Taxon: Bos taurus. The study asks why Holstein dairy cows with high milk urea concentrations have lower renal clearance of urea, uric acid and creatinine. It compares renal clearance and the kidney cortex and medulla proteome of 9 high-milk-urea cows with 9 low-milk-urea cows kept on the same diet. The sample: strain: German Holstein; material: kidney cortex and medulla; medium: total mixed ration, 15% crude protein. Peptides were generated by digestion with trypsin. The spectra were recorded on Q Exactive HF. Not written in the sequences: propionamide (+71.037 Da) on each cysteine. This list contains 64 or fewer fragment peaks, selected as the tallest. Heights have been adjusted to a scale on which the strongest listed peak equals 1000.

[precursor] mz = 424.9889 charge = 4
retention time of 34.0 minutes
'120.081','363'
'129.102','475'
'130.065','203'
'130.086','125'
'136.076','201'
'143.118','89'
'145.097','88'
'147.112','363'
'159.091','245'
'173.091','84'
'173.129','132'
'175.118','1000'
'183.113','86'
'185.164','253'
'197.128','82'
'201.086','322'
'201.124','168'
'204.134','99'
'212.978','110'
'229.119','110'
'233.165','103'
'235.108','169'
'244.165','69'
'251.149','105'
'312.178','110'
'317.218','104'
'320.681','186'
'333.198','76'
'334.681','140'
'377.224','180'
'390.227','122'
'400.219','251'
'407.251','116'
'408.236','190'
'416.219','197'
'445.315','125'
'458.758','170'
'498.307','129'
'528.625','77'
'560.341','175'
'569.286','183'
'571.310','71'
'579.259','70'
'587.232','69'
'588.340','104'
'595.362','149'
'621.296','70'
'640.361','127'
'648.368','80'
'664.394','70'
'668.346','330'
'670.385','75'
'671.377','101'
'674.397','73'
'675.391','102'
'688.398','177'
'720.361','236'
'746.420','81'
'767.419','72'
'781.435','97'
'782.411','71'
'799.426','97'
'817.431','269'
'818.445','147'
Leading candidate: IVREPWVEQDKLGK (confidence 0.99)
Formula: C77H125N21O22
Theoretical neutral mass: 1695.9308 Da
Precursor error: -2.5 ppm
Cleavages seen: 11 of 13
Order not fixed by the main ion series: V2-E4
Ion assignments: 129.10: y1-18 | 130.09: y1-17 | 147.11: y1 | 159.09: immonium W | 185.16: a2 | 204.13: y2 | 317.22: y3 | 400.22: y7-18^2 | 445.32: y4 | 458.76: y8^2 | 498.31: b4 | 528.63: y13^3 | 560.34: y5 | 569.29: REPW internal | 595.36: b5 | 670.39: y6-18 | 671.38: y6-17 | 688.40: y6 | 781.44: b6 | 799.43: y7-18 | 817.43: y7